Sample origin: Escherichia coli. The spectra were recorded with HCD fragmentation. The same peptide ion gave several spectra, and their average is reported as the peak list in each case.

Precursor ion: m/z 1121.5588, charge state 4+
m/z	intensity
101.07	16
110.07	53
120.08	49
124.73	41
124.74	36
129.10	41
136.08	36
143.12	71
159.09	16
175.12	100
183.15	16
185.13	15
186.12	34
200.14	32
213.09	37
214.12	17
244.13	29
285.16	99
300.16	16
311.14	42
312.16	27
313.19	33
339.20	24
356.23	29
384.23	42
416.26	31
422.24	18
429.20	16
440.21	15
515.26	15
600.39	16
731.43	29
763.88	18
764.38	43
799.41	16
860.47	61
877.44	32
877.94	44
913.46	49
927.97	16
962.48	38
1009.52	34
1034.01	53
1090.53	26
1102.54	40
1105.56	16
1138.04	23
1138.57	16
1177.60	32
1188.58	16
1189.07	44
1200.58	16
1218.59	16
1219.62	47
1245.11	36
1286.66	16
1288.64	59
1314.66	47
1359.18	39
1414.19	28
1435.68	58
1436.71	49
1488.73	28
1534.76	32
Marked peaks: 175.12 = y1 +R, 416.26 = y4 +GAL, 600.39 = y6 +AL, 731.43 = y7 +M, 860.47 = y8 +E, 1090.53 = y10 +N(deam)D, 1218.59 = y11 +Q, 1436.71 = y13 +FA, 1219.62 = b22^2, 1200.58 = y11-H2O, 285.16 = a3, 312.16 = internal PDV, 313.19 = internal ALGA, 384.23 = internal GLNV, 440.21 = internal PDVQ, 101.07 = immonium Q, 110.07 = immonium H, 120.08 = immonium F
Best match: SQPADFDRTKGLNVMQNLLTAHPDVQAVFAQN(deam)DEMALGALR
Confidence: 0.35
Alternatives: SQPADFDRTKGLN(deam)VMQNLLTAHPDVQAVFAQNDEMALGALR, 0.15; SQPADFDRTKGLNVMQN(deam)LLTAHPDVQAVFAQNDEMALGALR, 0.10
These differ only in where the modification sits.